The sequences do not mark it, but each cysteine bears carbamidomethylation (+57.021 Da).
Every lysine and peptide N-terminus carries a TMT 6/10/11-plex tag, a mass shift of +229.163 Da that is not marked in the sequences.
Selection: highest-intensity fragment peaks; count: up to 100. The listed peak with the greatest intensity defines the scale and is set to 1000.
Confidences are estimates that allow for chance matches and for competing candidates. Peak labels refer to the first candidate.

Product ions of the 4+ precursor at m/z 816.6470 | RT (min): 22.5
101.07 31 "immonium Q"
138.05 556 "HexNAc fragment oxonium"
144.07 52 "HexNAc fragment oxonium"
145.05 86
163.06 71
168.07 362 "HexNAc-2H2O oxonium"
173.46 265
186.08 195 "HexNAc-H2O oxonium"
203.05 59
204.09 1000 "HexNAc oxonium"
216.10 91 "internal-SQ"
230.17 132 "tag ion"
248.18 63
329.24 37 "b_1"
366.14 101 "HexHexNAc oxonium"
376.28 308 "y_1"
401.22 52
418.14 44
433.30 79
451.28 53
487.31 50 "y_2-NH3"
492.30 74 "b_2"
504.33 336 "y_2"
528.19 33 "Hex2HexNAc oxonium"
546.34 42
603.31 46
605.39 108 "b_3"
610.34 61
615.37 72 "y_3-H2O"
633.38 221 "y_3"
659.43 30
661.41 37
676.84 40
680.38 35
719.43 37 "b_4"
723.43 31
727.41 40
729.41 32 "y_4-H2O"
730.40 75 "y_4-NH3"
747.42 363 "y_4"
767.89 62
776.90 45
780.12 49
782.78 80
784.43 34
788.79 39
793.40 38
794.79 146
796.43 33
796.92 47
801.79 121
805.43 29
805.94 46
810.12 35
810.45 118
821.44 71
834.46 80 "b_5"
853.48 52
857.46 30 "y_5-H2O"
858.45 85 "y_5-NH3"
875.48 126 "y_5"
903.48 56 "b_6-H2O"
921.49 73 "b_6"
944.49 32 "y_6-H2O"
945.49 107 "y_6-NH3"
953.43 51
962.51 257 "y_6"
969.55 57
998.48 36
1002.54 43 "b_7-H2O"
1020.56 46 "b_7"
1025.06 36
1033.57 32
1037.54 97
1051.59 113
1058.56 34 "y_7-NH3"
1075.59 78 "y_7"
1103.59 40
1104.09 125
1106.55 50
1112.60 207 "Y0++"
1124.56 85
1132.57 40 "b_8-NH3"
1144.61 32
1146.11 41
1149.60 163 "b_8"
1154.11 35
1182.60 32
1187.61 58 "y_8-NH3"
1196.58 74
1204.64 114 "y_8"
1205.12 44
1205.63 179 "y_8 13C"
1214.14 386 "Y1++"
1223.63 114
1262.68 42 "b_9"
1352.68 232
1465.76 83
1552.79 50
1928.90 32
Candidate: VYIN(HexNAc2Hex3Fuc1)DSVELSQNEQK at M+1, 90%
Share of listed intensity explained: 64% | Protein match: Cathepsin F (CTSF, Q9UBX1) | Protein's organism: Homo sapiens | Precursor neutral mass: 3262.559 Da (M+1 peak) | Stretches of unproven order: none

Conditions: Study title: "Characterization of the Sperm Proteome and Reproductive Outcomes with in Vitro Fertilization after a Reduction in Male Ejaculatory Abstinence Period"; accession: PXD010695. The sample was taken from Homo sapiens. Sperm proteins digested with trypsin; label-free LC-MS/MS proteomics and analysis of lysine modifications (trimethyl, butyryl, propionyl, malonyl). The sample: material: sperm from semen; clinical group: normal. Protease used: trypsin. MS/MS on Orbitrap Fusion, fragmentation by HCD.